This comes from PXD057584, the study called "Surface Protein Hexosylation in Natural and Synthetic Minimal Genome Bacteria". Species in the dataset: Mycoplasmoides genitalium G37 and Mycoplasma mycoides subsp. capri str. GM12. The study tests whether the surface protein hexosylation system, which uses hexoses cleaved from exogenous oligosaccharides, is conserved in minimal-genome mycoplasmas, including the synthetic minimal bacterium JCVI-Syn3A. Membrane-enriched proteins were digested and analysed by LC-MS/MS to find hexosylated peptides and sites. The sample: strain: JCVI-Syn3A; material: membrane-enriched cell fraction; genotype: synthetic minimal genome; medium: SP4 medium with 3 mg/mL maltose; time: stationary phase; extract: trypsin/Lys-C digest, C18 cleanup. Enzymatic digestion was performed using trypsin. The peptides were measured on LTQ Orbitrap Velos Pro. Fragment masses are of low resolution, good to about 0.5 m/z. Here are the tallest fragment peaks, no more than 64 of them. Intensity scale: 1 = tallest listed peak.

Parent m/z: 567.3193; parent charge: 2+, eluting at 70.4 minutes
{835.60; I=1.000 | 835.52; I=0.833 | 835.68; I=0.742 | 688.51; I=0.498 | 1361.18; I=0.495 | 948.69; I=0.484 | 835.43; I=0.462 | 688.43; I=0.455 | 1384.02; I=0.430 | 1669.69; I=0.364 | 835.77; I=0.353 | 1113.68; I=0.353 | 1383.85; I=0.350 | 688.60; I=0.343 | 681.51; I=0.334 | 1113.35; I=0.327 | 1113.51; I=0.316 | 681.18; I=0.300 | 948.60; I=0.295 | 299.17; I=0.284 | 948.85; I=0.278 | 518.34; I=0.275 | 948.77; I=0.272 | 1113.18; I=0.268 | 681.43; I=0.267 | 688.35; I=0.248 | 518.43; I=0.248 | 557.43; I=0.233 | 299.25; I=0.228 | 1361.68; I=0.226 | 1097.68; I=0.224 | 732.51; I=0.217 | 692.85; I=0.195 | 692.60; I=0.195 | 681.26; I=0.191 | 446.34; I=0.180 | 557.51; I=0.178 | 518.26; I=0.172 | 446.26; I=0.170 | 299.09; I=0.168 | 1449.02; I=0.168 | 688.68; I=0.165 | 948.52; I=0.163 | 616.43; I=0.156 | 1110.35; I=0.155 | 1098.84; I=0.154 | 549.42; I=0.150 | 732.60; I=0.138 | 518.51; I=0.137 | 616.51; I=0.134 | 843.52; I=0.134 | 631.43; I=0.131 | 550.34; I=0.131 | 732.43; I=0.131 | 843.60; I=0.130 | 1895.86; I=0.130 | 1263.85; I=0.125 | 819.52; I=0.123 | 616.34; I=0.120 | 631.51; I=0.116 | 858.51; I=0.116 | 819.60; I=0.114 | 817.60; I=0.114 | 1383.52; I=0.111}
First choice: NALFGIGVASGK (prob. 0.90)
Modifications: none | Molecular formula: C51H84N14O15 | Calculated monoisotopic mass: 1132.6241 Da | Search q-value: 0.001 | Observed mass: 1132.624 Da | Peptide ends: one end was not made by the enzyme | Residues whose order the peaks leave open: N1-A2, G7-A9, S10-K12
Annotated peaks:
y6	518.34
y7	631.43
y8	688.51
y9	835.60
y10	948.69
b3	299.17
b4	446.34
b6	616.43
b9	843.52
y9-H2O	817.60